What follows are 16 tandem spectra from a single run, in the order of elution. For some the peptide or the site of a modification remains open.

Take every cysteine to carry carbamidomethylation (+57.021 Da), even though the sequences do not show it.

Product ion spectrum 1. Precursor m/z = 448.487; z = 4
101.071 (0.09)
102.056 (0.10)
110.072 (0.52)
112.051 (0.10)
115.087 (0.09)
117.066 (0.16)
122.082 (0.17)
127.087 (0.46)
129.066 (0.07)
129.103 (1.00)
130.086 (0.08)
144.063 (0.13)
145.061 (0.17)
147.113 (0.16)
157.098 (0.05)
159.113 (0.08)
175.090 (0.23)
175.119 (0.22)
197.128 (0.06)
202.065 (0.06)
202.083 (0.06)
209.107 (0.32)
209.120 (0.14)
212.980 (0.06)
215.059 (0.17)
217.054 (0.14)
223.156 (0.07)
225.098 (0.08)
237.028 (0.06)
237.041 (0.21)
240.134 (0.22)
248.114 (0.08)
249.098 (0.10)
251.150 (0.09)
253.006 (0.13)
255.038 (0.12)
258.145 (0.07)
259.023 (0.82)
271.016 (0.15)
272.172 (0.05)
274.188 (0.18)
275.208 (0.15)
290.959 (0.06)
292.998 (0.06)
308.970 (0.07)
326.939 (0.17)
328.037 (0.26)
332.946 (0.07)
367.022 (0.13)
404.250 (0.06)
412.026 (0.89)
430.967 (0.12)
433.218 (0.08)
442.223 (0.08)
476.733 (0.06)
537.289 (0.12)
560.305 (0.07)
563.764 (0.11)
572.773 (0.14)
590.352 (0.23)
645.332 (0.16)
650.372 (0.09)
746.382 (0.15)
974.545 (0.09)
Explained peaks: 129.103 [y1-H2O], 590.352 [y5], 145.061 [b2], 117.066 [a2], 147.113 [y1], 275.208 [y2], 102.056 [immonium E], 101.071 [immonium Q], 974.545 [y9], 130.086 [y1-NH3], 404.250 [y3]
Plausible peptides:
1) SGSNSQQKPSTVSVEKK - 90%
Modified residues: none
Chemical formula: C73H127N23O29

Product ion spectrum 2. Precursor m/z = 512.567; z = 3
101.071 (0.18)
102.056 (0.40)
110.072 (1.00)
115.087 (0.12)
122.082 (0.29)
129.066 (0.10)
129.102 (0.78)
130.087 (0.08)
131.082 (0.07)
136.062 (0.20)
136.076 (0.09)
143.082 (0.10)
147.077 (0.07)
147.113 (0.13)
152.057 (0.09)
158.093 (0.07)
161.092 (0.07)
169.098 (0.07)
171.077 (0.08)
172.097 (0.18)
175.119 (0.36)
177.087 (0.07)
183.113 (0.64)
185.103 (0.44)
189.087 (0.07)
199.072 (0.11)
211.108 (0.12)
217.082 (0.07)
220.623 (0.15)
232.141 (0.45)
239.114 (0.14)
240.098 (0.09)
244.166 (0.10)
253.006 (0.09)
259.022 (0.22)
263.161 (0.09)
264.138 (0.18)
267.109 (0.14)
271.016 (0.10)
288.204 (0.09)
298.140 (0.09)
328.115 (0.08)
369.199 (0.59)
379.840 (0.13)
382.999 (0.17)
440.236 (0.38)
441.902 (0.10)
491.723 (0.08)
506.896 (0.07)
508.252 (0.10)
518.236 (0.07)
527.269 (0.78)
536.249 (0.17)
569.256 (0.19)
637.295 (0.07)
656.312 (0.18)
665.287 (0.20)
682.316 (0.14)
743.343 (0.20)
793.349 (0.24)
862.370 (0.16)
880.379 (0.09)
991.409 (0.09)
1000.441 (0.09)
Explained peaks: nothing assigned
Plausible peptides: unidentified

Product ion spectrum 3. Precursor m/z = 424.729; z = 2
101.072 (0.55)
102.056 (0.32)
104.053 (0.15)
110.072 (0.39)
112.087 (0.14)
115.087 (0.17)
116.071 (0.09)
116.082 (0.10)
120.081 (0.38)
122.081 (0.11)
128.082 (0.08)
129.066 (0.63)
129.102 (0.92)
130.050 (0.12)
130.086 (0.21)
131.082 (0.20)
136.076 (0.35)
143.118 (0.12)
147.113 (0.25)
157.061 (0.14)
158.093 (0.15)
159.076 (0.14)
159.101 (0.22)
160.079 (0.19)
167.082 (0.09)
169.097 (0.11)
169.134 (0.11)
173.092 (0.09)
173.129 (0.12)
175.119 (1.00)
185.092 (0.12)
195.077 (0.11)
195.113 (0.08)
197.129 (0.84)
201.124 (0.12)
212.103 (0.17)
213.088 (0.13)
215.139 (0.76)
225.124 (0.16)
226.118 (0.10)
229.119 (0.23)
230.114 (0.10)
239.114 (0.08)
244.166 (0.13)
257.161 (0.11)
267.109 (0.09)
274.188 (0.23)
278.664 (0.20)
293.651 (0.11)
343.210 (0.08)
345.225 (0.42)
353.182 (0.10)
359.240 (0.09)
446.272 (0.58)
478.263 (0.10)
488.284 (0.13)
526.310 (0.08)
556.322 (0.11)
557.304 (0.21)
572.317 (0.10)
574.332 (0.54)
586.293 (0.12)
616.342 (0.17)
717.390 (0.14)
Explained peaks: nothing assigned
Plausible peptides: unassigned

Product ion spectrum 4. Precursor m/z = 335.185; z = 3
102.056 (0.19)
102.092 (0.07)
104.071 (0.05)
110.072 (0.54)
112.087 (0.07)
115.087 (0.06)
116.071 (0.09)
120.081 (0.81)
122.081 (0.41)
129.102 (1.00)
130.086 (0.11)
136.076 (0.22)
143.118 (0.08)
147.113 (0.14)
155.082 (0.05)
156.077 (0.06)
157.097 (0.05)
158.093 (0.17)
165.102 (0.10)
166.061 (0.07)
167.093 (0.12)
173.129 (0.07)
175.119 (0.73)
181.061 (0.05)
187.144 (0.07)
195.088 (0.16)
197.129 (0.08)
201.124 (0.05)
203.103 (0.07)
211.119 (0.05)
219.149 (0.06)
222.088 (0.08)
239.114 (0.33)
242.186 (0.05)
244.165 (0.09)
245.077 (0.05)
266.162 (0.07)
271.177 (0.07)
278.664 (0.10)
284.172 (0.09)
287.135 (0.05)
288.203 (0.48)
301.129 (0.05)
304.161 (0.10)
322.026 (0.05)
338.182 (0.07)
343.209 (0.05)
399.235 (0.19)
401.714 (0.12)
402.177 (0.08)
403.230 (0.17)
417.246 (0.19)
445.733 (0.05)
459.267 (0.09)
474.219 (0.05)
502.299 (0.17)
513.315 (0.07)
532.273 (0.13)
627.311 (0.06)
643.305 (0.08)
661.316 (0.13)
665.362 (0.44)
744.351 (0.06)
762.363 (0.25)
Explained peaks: 175.119 [y1], 288.203 [y2], 762.363 [y6], 102.056 [immonium E], 417.246 [y3], 399.235 [y3-H2O], 158.093 [y1-NH3], 661.316 [y5], 532.273 [y4], 643.305 [y5-H2O], 112.087 [immonium R-NH3], 271.177 [y2-NH3], 744.351 [y6-H2O], 445.733 [y7++], 242.186 [b2], 474.219 [KTED internal]
Plausible peptides:
1) LKTEDELR - 99%
Modified residues: none
Chemical formula: C42H74N12O16

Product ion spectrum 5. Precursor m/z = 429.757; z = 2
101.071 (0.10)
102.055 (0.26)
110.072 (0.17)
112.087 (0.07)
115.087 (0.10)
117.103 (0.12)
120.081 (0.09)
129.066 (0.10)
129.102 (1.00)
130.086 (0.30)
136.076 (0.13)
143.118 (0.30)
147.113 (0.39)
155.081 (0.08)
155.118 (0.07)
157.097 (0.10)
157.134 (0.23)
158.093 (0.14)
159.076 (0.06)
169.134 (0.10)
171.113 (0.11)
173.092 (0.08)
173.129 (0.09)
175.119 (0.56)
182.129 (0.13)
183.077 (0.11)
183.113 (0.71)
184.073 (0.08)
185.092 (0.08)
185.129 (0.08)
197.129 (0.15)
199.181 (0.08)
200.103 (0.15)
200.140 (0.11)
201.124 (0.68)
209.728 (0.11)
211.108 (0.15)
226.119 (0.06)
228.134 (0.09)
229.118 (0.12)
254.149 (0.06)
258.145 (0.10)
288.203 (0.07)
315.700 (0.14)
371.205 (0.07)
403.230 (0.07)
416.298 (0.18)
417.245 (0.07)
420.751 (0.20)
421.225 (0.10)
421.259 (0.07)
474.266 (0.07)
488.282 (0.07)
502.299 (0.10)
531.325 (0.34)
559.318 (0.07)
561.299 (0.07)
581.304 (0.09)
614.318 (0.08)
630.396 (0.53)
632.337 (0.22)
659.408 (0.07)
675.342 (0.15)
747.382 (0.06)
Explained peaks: 129.102 [y1-H2O], 201.124 [a2], 630.396 [y5], 147.113 [y1], 531.325 [y4], 130.086 [y1-NH3], 102.055 [a1], 420.751 [precursor-H2O++], 416.298 [y3], 211.108 [b2-H2O], 315.700 [y5++], 229.118 [b2], 581.304 [b5-H2O], 112.087 [immonium R-NH3], 371.205 [VDR internal]
Plausible peptides:
1) EVVDRLK - 65%

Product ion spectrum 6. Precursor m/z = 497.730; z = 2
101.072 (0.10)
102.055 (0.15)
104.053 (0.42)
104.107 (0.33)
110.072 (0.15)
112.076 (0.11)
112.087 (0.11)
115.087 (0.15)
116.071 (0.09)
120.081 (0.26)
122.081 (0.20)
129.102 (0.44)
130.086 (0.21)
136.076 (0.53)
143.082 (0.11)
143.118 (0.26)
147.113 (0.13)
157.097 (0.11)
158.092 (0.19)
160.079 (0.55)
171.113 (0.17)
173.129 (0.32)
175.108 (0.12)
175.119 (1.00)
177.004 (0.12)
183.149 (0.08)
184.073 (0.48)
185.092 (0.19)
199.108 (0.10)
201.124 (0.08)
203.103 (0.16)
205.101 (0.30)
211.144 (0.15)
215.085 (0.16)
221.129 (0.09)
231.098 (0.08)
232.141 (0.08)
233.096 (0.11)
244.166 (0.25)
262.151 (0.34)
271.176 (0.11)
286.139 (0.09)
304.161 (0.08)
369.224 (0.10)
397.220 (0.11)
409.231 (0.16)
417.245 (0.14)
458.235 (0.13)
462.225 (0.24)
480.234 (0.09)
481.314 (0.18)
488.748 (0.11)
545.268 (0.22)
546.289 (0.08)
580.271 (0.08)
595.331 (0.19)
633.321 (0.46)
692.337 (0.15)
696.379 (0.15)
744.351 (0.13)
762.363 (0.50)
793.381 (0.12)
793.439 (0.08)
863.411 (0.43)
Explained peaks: 175.119 [y1], 762.363 [y6], 633.321 [y5], 863.411 [y7], 104.053 [immonium M], 205.101 [a2], 158.092 [y1-NH3], 215.085 [b2-H2O], 102.055 [immonium E], 417.245 [y3], 744.351 [y6-H2O], 233.096 [b2], 112.087 [immonium R-NH3], 546.289 [y4], 304.161 [y2]
Plausible peptides:
1) MTESELER - 99%
Modified residues: none
Chemical formula: C39H67N11O17S
Probably mixed in: TTTFSPEGR [z=2] - 203.103 [b2], 232.141 [y2], 458.235 [y4], 545.268 [y5], 692.337 [y6], 793.381 [y7]

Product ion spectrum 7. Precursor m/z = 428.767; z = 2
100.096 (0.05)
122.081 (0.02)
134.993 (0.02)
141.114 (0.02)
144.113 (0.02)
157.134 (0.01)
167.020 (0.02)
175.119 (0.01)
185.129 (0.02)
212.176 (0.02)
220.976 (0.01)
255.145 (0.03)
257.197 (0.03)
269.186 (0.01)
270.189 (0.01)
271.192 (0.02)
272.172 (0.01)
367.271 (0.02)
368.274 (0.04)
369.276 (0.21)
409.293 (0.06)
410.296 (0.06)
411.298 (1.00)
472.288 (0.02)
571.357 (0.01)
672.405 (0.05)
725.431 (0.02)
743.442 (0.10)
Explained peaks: nothing assigned
Plausible peptides: unidentified

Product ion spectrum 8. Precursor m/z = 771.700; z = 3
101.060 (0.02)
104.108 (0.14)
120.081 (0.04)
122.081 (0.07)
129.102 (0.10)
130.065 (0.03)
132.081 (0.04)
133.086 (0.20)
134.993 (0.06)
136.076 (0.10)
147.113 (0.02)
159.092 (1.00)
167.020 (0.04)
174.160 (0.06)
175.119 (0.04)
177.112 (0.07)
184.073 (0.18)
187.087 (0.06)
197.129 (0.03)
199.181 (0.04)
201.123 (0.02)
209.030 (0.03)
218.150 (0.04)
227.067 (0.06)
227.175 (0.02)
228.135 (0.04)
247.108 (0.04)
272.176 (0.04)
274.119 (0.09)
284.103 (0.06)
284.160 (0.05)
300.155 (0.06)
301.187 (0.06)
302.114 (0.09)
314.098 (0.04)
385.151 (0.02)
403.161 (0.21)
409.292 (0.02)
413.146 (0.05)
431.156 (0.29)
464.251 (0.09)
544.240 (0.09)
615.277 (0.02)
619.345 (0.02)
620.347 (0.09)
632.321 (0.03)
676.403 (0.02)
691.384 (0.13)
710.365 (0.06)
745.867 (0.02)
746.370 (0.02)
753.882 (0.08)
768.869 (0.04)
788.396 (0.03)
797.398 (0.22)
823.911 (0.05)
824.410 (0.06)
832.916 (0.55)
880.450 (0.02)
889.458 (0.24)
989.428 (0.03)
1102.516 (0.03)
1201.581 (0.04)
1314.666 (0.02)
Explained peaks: nothing assigned
Plausible peptides: unassigned

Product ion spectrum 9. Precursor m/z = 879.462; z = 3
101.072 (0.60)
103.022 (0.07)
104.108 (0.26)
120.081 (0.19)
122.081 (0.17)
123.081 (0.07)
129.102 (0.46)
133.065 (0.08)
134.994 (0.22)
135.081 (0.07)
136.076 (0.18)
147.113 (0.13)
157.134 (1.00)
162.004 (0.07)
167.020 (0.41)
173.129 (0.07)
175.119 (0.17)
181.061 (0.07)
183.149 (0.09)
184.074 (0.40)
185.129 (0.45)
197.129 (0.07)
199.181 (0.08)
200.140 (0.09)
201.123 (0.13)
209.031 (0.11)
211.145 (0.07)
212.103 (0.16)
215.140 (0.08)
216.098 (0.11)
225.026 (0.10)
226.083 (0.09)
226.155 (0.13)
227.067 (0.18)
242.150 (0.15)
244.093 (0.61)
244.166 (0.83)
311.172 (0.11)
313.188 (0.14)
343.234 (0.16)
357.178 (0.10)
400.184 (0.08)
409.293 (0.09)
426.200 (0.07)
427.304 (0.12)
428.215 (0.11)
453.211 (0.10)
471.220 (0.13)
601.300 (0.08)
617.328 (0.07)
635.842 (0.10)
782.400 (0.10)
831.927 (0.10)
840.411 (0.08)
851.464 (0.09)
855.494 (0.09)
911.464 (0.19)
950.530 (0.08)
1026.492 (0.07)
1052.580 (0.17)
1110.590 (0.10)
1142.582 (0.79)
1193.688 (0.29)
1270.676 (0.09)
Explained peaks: nothing assigned
Plausible peptides: unassigned

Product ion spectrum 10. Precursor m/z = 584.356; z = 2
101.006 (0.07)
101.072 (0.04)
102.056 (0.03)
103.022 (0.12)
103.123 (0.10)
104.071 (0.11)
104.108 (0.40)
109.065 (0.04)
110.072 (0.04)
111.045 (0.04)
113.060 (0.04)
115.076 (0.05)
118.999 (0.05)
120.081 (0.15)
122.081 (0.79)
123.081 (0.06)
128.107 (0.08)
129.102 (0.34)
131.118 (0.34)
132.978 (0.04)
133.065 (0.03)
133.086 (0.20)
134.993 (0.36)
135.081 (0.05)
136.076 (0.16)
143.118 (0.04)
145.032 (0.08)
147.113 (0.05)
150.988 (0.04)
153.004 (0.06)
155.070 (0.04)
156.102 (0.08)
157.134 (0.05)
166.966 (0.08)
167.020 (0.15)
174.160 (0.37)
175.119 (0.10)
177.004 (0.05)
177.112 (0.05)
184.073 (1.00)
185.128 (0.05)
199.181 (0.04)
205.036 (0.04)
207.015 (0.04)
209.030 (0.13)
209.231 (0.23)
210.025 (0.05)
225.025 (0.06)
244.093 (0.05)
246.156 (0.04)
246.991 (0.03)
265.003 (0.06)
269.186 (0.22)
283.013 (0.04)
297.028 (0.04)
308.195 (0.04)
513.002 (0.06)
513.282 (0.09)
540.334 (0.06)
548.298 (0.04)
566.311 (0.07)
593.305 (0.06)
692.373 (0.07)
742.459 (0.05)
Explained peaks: nothing assigned
Plausible peptides: unidentified

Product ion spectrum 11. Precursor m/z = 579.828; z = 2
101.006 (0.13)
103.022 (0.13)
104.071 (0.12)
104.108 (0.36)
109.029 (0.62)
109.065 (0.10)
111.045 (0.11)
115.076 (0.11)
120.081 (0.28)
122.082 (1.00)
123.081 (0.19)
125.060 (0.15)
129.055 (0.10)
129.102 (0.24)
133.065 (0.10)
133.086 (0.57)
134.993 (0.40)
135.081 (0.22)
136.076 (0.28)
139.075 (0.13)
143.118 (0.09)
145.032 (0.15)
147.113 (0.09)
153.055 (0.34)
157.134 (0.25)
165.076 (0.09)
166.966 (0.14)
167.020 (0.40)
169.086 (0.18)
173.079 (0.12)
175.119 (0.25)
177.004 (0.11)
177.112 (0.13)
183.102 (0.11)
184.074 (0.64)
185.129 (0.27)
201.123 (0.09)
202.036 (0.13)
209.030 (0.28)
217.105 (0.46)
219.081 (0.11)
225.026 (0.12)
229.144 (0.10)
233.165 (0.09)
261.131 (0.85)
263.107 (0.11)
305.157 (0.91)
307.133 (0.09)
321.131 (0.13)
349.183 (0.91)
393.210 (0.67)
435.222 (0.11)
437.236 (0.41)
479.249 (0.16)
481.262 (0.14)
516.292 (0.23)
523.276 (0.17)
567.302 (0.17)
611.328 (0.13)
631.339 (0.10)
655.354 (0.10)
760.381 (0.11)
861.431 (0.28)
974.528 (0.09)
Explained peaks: nothing assigned
Plausible peptides: unknown

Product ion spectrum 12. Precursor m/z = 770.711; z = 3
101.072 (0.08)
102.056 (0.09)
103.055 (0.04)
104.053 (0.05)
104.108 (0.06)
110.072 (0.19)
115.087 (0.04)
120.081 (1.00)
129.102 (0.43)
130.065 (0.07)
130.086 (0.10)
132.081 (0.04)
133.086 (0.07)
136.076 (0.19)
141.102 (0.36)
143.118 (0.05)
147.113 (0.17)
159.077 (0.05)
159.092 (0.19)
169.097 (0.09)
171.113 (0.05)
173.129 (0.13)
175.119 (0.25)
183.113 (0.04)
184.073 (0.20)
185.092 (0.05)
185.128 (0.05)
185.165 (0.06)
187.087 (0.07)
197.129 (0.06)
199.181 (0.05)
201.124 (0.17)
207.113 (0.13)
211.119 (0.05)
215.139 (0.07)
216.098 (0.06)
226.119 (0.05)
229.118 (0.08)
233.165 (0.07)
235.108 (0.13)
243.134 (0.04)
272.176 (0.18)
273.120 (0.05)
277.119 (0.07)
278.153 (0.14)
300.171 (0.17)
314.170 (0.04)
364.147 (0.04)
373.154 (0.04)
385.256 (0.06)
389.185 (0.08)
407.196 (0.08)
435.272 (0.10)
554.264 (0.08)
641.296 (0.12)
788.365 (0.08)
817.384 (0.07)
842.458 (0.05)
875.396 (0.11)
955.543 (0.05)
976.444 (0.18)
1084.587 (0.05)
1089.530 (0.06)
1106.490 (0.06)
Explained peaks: nothing assigned
Plausible peptides: unidentified

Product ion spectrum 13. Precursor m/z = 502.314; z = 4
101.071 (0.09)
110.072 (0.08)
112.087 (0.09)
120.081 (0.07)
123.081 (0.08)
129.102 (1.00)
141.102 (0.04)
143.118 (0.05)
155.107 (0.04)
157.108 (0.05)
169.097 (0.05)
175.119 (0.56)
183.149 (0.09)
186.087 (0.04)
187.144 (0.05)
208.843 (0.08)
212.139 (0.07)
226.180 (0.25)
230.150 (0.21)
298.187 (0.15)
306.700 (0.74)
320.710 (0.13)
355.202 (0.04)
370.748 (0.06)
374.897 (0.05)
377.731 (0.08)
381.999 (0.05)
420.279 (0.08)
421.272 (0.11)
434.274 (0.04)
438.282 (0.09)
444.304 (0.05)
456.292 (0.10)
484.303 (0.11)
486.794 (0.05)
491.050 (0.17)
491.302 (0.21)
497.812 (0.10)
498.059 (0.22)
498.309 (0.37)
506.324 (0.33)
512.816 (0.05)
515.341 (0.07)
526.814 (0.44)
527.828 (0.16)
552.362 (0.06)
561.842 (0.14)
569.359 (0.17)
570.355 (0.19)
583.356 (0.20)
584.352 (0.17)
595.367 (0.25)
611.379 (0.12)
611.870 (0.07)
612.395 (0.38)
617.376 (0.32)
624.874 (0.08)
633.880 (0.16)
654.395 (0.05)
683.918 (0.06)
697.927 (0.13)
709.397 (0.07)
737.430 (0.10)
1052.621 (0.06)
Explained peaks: nothing assigned
Plausible peptides: none found

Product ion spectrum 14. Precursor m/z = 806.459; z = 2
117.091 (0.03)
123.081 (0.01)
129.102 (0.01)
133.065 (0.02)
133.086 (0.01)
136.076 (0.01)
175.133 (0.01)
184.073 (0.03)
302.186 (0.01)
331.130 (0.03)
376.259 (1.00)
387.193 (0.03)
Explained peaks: nothing assigned
Plausible peptides: none found

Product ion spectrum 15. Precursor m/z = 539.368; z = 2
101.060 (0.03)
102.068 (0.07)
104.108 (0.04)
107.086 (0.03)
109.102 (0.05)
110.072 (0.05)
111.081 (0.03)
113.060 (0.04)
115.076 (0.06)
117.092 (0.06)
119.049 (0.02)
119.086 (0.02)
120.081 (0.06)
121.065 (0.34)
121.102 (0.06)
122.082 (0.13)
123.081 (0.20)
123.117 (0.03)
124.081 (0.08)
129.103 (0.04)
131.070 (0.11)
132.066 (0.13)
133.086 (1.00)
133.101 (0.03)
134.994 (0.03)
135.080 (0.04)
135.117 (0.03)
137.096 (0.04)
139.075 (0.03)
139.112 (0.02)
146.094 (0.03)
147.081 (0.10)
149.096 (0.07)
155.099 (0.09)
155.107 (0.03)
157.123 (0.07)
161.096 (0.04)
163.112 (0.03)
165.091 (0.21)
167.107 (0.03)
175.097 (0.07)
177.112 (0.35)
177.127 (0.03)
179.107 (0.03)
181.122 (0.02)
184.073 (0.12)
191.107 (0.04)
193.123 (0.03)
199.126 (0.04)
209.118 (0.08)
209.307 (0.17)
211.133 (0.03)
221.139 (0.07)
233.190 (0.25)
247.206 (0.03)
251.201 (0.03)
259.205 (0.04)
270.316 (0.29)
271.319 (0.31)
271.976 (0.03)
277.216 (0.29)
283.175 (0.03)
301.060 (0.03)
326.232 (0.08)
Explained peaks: nothing assigned
Plausible peptides: no reliable match

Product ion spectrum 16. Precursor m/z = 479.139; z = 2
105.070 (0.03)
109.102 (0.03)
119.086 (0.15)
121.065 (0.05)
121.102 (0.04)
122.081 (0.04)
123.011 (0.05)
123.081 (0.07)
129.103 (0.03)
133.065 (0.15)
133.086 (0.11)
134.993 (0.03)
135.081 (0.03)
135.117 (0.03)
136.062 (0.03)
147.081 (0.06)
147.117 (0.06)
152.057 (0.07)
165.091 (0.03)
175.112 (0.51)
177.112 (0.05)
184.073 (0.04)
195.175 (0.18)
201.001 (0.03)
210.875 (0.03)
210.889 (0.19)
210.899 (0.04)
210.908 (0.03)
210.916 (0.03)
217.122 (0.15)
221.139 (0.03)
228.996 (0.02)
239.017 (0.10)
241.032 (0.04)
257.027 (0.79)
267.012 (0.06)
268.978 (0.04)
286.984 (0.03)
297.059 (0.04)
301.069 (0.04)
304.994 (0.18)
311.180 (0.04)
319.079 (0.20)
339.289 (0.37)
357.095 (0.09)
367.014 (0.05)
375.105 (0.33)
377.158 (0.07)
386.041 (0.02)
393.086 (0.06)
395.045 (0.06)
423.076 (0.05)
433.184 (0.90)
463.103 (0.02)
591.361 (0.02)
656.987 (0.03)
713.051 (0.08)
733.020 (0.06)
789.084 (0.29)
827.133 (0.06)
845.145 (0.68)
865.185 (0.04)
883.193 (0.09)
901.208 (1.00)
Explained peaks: nothing assigned
Plausible peptides: no peptide assigned

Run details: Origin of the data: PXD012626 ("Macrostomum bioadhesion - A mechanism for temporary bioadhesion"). Taxon: Macrostomum lignano. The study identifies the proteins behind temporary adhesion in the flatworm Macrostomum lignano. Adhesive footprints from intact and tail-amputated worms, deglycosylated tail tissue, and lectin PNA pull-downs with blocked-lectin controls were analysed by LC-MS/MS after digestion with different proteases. The sample: strain: DV1. Digested with trypsin. Peptides were fragmented with HCD and the spectra were recorded on Q Exactive.